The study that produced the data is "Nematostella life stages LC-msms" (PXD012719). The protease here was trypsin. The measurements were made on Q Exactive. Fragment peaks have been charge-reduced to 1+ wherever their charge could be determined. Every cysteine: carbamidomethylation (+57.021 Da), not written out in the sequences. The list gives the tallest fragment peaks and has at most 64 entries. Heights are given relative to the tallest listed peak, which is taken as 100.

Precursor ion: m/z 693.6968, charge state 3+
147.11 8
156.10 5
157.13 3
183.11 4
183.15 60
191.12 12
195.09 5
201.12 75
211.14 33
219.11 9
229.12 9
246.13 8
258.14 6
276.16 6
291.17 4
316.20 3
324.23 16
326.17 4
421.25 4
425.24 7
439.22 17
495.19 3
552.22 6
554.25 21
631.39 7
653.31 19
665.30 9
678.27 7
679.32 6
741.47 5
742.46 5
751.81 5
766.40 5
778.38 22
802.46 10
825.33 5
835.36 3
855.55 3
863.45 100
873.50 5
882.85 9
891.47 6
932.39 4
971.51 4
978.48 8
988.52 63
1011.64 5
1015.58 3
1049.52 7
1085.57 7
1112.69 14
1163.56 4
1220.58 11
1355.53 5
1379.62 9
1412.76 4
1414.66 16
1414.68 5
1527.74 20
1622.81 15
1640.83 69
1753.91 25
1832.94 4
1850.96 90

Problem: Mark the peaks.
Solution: {"y1": 147.11, "y2": 276.16, "y3": 439.22, "y4": 554.25, "y5": 653.31, "y6": 766.40, "y7": 863.45, "y8": 978.48, "y9": 1049.52, "y10": 1163.56, "y11": 1220.58, "y12(2+)": 679.32, "y13": 1414.66, "y14": 1527.74, "y15": 1640.83, "y16": 1753.91, "y17": 1850.96, "b2": 229.12, "b3": 326.17, "y2-18": 258.14, "y15-18": 1622.81, "y17-18": 1832.94, "b8-18(2+)": 421.25, "a2": 201.12, "int IP-28": 183.15, "int GH": 195.09, "int IP": 211.14, "int IPI": 324.23, "int DPLV": 425.24, "int PILLGH": 631.39}

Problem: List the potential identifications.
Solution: DIPILLGHGNADPLVDYEK
Certainty: very high, 99%

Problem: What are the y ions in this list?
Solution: y1, y2, y3, y4, y5, y6, y7, y8, y9, y10, y11, y12, y13, y14, y15, y16 and y17.

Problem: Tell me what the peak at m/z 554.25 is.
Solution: m/z 554.25 is identified as y4, representing the last 4 residues (DYEK), charge 1+.

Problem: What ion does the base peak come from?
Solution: The m/z 863.45 peak is y7, meaning the last 7 residues (PLVDYEK), charge 1+.